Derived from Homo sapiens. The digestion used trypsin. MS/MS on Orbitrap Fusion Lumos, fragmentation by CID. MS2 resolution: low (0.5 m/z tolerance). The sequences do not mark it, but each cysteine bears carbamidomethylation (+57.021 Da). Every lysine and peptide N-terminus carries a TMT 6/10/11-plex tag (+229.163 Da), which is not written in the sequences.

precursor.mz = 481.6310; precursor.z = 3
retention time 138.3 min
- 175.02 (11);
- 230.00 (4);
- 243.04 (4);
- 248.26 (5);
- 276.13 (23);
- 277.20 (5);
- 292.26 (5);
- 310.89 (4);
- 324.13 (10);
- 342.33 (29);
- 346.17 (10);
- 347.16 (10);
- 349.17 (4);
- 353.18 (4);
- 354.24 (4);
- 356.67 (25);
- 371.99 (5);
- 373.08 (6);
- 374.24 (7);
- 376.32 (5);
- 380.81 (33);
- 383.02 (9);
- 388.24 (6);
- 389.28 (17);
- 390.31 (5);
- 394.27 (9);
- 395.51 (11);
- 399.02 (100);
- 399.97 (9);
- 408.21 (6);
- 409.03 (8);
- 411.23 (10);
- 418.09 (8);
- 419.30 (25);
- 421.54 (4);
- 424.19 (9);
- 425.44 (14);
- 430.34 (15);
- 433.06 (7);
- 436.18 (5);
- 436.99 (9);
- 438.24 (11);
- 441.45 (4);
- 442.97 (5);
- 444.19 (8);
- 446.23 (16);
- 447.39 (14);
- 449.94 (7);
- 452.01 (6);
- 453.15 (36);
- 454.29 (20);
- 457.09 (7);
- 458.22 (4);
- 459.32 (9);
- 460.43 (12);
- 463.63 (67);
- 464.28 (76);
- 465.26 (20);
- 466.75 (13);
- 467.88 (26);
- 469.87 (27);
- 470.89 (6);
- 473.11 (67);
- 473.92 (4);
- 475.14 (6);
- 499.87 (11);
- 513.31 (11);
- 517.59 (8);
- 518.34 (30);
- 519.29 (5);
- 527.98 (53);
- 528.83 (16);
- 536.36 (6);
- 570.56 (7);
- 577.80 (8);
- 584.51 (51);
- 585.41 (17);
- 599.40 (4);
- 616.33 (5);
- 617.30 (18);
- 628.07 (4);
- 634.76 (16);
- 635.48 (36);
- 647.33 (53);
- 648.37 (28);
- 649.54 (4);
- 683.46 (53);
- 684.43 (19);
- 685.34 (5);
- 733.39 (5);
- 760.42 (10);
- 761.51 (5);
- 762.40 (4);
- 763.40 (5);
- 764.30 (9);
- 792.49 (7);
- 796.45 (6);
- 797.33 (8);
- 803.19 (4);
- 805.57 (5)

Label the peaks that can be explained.
175.02 [y1 +R], 276.13 [y2 +T], 389.28 [y3 +I], 518.34 [y4 +E], 647.33 [y5 +E], 324.13 [y5^2+], 760.42 [y6 +L], 380.81 [y6^2+], 430.34 [y7^2+ +V], 513.31 [b3 +IAV], 683.46 [b5 +AV], 342.33 [b5^2+], 399.02 [b6^2+ +L], 463.63 [b7^2+ +E], 527.98 [b8^2+ +E], 584.51 [b9^2+ +I], 390.31 [y3 M+1], 519.29 [y4 M+1], 648.37 [y5 M+1], 684.43 [b5 M+1], 761.51 [y6 M+1]

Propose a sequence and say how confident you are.
IAVAVLEEITR
Confidence: confident

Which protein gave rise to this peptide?
RANBP2-like and GRIP domain-containing protein 8 (RGPD8, O14715), residues 1491 to 1501.

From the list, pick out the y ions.
y1, y2, y3, y4, y5, y6 and y7.